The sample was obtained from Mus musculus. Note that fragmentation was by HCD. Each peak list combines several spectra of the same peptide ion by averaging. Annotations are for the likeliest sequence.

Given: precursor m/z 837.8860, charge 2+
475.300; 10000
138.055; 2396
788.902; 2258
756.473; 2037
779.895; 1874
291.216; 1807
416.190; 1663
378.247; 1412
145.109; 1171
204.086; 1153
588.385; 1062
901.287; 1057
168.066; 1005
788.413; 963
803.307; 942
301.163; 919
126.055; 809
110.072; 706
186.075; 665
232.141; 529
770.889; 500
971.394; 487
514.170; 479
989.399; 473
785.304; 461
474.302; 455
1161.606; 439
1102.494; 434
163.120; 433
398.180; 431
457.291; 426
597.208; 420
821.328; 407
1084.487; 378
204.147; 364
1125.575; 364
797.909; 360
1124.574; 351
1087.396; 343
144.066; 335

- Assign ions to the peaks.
  291.22 y1, 378.25 y2, 475.30 y3, 588.39 y4, 756.47 y6, 1161.61 y10, 232.14 b1, 514.17 b3, 1087.40 b9, 457.29 y3-H2O, 301.16 b2-H3PO4, 416.19 b3-H3PO4, 597.21 b4-H2O, 821.33 b7-H3PO4, 901.29 b7-H2O, 1102.49 b10-H3PO4, 204.15 a1, 788.90 p-H3PO4++, 145.11 whole tag

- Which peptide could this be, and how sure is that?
  (+144.10)-SS(+79.97)DTC(+57.02)GSPALPSK(+144.10) (0.95)

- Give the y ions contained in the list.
  y1, y2, y3, y4, y6 and y10.